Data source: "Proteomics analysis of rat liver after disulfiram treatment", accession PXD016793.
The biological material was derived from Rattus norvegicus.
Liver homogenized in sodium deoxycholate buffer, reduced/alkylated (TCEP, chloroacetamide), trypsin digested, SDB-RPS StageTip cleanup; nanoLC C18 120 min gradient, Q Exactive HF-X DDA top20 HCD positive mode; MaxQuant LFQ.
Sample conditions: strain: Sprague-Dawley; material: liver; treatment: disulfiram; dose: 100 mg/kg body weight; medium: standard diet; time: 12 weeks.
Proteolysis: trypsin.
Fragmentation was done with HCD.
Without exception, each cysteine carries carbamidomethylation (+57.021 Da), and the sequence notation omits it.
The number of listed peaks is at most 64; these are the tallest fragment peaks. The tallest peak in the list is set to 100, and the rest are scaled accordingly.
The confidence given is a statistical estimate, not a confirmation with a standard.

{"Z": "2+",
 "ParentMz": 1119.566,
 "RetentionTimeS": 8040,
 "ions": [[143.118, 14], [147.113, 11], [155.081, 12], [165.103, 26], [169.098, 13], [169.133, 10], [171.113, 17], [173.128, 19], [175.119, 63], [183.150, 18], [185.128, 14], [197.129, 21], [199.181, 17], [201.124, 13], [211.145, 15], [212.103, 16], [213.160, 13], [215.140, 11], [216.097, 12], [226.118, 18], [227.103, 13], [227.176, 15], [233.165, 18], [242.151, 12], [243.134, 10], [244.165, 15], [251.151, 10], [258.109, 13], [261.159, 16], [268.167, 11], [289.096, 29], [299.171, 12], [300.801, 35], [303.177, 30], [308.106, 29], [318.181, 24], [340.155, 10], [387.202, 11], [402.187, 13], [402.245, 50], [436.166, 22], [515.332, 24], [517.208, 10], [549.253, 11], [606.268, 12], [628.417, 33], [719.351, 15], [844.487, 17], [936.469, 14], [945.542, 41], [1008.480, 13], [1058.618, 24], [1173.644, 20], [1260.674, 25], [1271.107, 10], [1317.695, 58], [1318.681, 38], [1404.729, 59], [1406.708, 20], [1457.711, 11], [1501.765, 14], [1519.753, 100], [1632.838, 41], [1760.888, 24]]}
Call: GIFCQIDSGSDLTTDLIVQR (prob. 90%)
Mods: only the fixed ones
Theoretical neutral mass: 2237.0998 Da
Source protein: Ethanolamine-phosphate cytidylyltransferase (Pcyt2, O88637)
Protein positions: 347-366
Residues whose order the peaks leave open: G1-I2, T14-D15
Interpreted peaks: 1519.753 -> y14 | 175.119 -> y1 | 1404.729 -> y13 | 1317.695 -> y12 | 402.245 -> y3 | 945.542 -> y8 | 1632.838 -> y15 | 628.417 -> y5 | 303.177 -> y2 | 289.096 -> internal CQ | 308.106 -> internal FC | 1260.674 -> y11 | 1058.618 -> y9 | 318.181 -> b3 | 1760.888 -> y16 | 515.332 -> y4 | 436.166 -> internal FCQ | 197.129 -> internal LT-H2O | 1173.644 -> y10 | 233.165 -> internal IF-CO | 171.113 -> b2 | 199.181 -> internal LI-CO | 844.487 -> y7 | 261.159 -> internal IF | 719.351 -> b6 | 227.176 -> internal LI | 143.118 -> a2 | 213.160 -> internal IV | 606.268 -> b5 | 242.151 -> internal QI | 215.140 -> internal LT | 517.208 -> internal CQID